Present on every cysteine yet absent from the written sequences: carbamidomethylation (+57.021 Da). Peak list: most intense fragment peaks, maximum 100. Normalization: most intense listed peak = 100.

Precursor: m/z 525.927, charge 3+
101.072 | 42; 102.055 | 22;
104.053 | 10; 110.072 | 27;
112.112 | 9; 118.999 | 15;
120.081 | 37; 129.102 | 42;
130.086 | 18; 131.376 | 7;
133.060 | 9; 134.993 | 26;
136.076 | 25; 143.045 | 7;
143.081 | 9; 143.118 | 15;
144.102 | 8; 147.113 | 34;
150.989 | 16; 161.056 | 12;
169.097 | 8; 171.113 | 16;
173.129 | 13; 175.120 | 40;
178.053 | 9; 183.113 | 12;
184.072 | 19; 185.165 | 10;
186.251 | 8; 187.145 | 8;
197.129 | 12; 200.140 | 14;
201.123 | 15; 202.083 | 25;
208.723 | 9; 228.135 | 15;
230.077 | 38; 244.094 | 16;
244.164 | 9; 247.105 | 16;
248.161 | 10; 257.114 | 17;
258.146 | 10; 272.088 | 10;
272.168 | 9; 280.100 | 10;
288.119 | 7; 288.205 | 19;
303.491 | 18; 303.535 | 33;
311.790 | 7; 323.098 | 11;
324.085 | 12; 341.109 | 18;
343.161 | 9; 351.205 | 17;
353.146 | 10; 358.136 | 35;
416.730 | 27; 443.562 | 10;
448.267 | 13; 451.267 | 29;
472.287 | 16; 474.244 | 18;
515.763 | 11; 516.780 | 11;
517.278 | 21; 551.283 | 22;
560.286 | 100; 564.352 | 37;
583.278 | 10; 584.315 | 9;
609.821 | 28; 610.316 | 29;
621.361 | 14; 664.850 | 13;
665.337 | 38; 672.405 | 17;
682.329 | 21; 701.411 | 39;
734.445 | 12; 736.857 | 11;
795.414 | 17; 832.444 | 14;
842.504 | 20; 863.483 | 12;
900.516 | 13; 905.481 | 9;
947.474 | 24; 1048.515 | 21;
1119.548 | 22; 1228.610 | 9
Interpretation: NDQVATDMHLYLR
ID confidence: 99%
Lower-ranked matches: none found
Mods: none; Matched intensity: 51%; Cleavages seen: 11 of 12; Precursor neutral mass: 1574.759 Da; Order not fixed by the main ion series: N1-D2
Annotated peaks:
  175.120 y1
  288.205 y2
  451.267 y3
  564.352 y4
  701.411 y5
  351.205 y5^2
  832.444 y6
  416.730 y6^2
  947.474 y7
  474.244 y7^2
  1048.515 y8
  1119.548 y9
  560.286 y9^2
  609.821 y10^2
  230.077 b2
  358.136 b3
  515.763 y8-H2O^2
  551.283 y9-H2O^2
  664.850 y11-H2O^2
  665.337 y11-NH3^2
  341.109 b3-NH3
  202.083 a2
  143.118 int(VA-CO)
  171.113 int(VA)
  200.140 int(QV-CO)
  228.135 int(QV)
  244.094 int(DQ)
  288.119 int(ATD)
  343.161 int(DQV)
  101.072 Q immonium
  104.053 M immonium
  110.072 H immonium
  136.076 Y immonium
  610.316 y10^2 M+1

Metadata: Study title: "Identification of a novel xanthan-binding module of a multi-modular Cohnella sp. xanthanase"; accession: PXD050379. Sample: Cohnella sp. The sample: strain: 56 VKM B-36720; genome: JAZDQE000000000; material: culture supernatant (secretome); extract: in-gel tryptic digest. The enzyme used for digestion was trypsin. Tandem mass spectra were obtained on Q Exactive HF by means of HCD fragmentation.